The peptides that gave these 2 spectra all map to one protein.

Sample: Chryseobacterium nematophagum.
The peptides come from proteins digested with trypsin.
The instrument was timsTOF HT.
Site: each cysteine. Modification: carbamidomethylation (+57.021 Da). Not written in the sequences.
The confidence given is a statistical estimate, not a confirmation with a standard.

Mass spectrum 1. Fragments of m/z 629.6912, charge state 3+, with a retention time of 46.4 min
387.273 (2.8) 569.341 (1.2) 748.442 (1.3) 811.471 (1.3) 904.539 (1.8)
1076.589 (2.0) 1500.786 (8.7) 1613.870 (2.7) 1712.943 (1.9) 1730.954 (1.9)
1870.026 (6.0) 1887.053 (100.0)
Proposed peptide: RVELALEGDRFVDLVR [99%]
Assigned peaks: y3 387.273 | b5 569.341 | y6 748.442 | b7 811.471 | y7 904.539 | y9 1076.589 | b13 1500.786 | b14 1613.870 | b15 1712.943 | y15 1730.954 | parent 1887.053

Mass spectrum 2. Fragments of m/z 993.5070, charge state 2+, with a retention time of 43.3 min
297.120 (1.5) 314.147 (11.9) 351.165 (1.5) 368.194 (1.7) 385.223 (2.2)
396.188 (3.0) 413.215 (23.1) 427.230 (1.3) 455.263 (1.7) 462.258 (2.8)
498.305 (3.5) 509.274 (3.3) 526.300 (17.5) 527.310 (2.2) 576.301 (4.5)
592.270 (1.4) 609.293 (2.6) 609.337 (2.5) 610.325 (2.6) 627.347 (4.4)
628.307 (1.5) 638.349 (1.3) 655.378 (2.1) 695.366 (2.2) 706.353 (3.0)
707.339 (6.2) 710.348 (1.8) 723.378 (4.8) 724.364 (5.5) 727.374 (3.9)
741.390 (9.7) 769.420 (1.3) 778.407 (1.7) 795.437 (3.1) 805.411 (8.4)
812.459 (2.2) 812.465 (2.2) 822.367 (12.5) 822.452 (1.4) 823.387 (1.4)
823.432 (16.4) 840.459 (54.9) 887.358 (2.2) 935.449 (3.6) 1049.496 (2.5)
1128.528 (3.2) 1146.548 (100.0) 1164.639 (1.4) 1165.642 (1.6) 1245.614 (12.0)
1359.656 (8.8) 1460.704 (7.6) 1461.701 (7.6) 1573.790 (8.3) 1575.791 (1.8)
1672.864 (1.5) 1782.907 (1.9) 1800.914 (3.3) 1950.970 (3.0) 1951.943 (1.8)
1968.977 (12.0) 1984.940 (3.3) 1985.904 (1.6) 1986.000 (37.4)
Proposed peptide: ANQVITNVPNIDMNSDLK [99%]
Assigned peaks: b3-NH3 297.120 | b3 314.147 | a4 385.223 | b4-NH3 396.188 | b4 413.215 | NQVI internal 455.263 | y4 462.258 | a5 498.305 | b5-NH3 509.274 | b5 526.300 | y5 576.301 | b6-H2O 609.337 | b6-NH3 610.325 | b6 627.347 | y6 707.339 | b7-H2O 723.378 | b7-NH3 724.364 | b7 741.390 | a8 812.465 | y7 822.367 | b8-H2O 822.452 | b8-NH3 823.432 | b8 840.459 | y8 935.449 | y9 1049.496 | y10-H2O 1128.528 | y10 1146.548 | b11 1164.639 | b11 isotope 1165.642 | y11 1245.614 | y12 1359.656 | y13 1460.704 | y13 isotope 1461.701 | y14 1573.790 | y15 1672.864 | y16-H2O 1782.907 | y16 1800.914 | parent 1986.000

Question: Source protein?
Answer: RagB/SusD family nutrient uptake outer membrane protein (D1632_13010, A0A3M7L919).

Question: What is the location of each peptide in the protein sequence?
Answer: ANQVITNVPNIDMNSDLK (114-131), RVELALEGDRFVDLVR (415-430).

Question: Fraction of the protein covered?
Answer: The protein has 471 residues and they cover 34 of them (7%).